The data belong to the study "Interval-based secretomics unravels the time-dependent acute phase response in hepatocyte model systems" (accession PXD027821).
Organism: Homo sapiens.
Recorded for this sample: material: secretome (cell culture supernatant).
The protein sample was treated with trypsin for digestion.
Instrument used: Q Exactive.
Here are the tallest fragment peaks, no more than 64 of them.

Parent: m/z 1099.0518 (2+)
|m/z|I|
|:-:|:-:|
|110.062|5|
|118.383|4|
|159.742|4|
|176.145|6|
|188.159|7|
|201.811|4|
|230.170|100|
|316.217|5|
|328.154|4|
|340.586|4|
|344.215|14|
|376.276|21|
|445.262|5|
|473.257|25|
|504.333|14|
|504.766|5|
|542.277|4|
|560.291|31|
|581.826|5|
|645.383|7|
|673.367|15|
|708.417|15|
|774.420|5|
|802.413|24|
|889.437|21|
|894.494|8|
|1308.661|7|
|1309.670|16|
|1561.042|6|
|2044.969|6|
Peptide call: (+229.16)-NESLESPMGEWGFQK(+229.16)
Estimated confidence: confident
PTMs: a TMT 6/10/11-plex tag on the N-terminus and a TMT 6/10/11-plex tag on K15
Elemental formula: C92[13C]8H151N21[15N]2O30S
Precursor error: -1.7 ppm
Intensity explained: 79%
Cleavages seen: 10 of 14
From protein: Starch-binding domain-containing protein 1 (STBD1, O95210)
Position in protein: 143-157
Organism: Homo sapiens
Order not fixed by the main ion series: P7-E10, G12-F13
Marked peaks:
- intact tag, 230.170
- b3, 560.291
- b2, 473.257
- b5, 802.413
- y1, 376.276
- b6, 889.437
- b4, 673.367
- y4, 708.417
- y2, 504.333
- b1, 344.215
- y5, 894.494
- y9, 1308.661
- a5, 774.420
- a2, 445.262
- a1, 316.217
- b3-H2O, 542.277